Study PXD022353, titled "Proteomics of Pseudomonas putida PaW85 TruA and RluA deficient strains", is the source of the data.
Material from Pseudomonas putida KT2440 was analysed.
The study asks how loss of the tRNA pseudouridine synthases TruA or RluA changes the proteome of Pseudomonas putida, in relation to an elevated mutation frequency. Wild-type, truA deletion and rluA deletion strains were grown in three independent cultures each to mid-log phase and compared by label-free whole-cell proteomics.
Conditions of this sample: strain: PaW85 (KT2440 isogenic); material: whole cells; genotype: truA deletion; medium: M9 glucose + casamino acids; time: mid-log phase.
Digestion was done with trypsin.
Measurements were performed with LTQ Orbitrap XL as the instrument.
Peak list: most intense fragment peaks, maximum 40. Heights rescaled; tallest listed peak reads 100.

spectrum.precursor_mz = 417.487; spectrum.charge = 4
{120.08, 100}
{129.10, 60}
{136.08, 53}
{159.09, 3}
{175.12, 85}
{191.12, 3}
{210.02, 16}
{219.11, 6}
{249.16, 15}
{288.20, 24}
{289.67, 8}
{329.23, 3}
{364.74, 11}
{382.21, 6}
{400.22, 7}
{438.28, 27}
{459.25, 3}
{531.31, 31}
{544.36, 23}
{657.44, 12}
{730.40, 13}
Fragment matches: 120.08 = Imm-F; 175.12 = y1; 191.12 = int FA-CO; 219.11 = int FA; 329.23 = y6²⁺; 364.74 = y7²⁺; 438.28 = y8²⁺; 459.25 = b5; 531.31 = y10²⁺; 544.36 = y5; 657.44 = y6
Best hit: GSKVSFGEFALKAVAR (90%)
Elemental formula: C76H123N21O21
Bond coverage: 7 of 15
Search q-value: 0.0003
Protein match: Large ribosomal subunit protein uL16 (rplP, Q88QM8)
Position in protein: 24-39
Taxon: Pseudomonas putida
Precursor neutral mass: 1665.919 Da
Residues whose order the peaks leave open: G1-S5, G7-E8, K12-A15